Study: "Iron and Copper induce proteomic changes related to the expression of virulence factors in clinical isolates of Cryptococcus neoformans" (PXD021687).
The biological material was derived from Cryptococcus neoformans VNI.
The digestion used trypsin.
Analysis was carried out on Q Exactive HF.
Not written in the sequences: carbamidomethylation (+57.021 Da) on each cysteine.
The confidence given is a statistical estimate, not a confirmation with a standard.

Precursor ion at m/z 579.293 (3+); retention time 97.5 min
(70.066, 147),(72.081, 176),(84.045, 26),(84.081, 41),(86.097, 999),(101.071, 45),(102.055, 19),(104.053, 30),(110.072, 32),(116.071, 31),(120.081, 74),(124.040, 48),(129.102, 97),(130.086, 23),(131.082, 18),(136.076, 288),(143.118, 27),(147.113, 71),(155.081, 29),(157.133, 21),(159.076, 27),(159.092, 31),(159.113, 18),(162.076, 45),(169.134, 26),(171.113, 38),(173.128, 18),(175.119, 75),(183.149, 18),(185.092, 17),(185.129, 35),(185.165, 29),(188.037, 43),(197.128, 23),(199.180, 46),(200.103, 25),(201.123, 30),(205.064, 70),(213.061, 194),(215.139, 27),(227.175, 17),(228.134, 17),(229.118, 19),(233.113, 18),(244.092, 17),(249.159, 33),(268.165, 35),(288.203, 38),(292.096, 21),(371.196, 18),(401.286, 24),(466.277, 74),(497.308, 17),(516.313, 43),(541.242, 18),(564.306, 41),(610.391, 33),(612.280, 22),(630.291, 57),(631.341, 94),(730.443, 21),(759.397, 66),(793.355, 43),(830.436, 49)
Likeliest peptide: GM[Oxidation]SPVAAYLAQDDIIR
Conf.: 99%
PTMs: oxidation on M2 | Calculated mass: 1734.8611 Da | Bonds covered: 11 of 15 | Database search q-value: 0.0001 | Order taken from the database: G1-M2, P4-A7
Fragment ions: 70.066 immonium P | 72.081 immonium V | 84.045 immonium Q-NH3 | 86.097 immonium L/I | 101.071 immonium Q | 104.053 immonium M | 136.076 immonium Y | 143.118 int(VA-CO) | 157.133 int(LA-CO) | 169.134 int(PV-CO) | 171.113 int(VA) | 175.119 y1 | 185.092 int(SP) | 185.129 int(LA) | 197.128 int(PV) | 199.180 int(II-CO) | 200.103 int(AQ) | 201.123 int(DI-CO) | 205.064 b2 | 227.175 int(II) | 229.118 int(DI) | 244.092 int(QD) | 268.165 int(PVA) | 288.203 y2 | 292.096 b3 | 371.196 y6-H2O++ | 401.286 y3 | 516.313 y4 | 541.242 b6-H2O | 612.280 b7-H2O | 630.291 b7 | 631.341 y5 | 759.397 y6 | 793.355 b8 | 830.436 y7